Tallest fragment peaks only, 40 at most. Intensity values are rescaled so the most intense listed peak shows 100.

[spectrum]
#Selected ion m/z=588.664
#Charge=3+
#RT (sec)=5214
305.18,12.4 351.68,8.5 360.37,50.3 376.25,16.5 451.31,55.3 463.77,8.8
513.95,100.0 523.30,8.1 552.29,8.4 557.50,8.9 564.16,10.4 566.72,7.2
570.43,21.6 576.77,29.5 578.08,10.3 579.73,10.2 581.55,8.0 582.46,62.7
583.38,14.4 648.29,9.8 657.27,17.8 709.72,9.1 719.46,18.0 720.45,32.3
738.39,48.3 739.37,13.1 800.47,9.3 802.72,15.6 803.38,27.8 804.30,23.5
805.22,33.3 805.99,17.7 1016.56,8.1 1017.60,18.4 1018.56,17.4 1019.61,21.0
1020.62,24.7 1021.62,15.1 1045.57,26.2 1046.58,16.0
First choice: [+304.2071]-VC[+57.0215]SSPPIHMK[+304.2071]
Probability: 99%
Modified residues: a TMTpro tag on the N-terminus, carbamidomethylation on C2 and a TMTpro tag on K10; Molecular formula: C65[13C]14H132N16[15N]4O20S2; Monoisotopic mass: 1762.9719 Da; Explained intensity: 56%; From protein: Receptor-type tyrosine-protein phosphatase gamma (PTPRG, P23470); Species: Homo sapiens; Residues whose order the peaks leave open: V1-S3, P5-I7
Peak assignments:
451.31  y1
582.46  y2
719.46  y3
360.37  y3++
513.95  y6++
557.50  y7++
738.39  b4
1045.57  b7
523.30  b7++
657.27  b9++
720.45  b4-H2O
376.25  a1
583.38  y2 13C
739.37  b4 13C
1046.58  b7 13C

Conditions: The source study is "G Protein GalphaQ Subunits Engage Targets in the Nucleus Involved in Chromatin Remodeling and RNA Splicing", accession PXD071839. Organism: Homo sapiens. Conditions of this sample: strain: HEK293A; material: cells; extract: streptavidin pulldown of biotinylated proteins; multiplexed conditions: Galphaq(Q209L)-TurboID, Galphaq(wild type)-TurboID, TurboID-CaaX control. Proteins were cut into peptides with trypsin. The peptide ions were fragmented by CID; the mass spectrometer was Orbitrap Fusion. Fragments were measured at unit resolution, so match them within 0.5 m/z.